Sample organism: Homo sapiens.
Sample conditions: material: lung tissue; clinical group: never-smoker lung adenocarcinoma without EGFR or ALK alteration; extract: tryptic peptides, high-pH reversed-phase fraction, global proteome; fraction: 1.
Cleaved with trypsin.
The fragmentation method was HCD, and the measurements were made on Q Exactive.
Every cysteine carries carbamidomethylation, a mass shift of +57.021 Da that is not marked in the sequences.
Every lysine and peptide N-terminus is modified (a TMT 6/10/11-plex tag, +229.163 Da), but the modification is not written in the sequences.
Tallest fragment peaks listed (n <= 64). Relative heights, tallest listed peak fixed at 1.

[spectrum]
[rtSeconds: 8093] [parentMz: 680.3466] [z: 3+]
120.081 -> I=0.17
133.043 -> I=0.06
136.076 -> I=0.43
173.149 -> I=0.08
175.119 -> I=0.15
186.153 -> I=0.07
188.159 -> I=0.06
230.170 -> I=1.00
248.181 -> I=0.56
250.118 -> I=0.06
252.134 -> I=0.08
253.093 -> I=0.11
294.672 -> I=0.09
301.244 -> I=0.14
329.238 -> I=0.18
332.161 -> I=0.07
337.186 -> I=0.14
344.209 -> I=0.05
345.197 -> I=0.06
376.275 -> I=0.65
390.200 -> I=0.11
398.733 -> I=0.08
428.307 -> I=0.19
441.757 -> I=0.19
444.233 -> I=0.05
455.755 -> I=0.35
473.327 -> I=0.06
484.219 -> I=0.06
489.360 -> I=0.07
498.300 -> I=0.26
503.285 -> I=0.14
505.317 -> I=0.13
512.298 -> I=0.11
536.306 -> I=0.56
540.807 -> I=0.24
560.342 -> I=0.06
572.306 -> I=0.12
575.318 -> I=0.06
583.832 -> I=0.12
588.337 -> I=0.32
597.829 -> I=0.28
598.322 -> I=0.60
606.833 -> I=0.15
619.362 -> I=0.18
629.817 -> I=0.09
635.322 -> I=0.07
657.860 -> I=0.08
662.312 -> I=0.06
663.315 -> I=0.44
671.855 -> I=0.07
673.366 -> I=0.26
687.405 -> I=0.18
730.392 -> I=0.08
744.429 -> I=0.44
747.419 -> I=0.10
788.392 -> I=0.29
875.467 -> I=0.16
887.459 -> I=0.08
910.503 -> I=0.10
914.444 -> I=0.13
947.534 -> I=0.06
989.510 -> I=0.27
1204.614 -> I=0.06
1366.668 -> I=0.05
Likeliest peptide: VVCVGMNYVDHCK (prob. 99%)
Modifications: only the fixed ones | Chemical formula: C82[13C]8H145N21[15N]2O24S3 | Calculated monoisotopic mass: 2038.0204 Da | Precursor mass error: -1.2 ppm | Share of listed intensity explained: 47% | Bond coverage: 12 of 12
Interpreted peaks:
133.043  imm C(cam)
136.076  imm Y
230.170  intact tag
301.244  a1
329.238  b1
337.186  y3 2+
376.275  y1
428.307  b2
444.233  y5 2+
536.306  y2
560.342  a3
588.337  b3
673.366  y3
687.405  b4
744.429  b5
788.392  y4
875.467  b6
887.459  y5
989.510  b7
1366.668  b10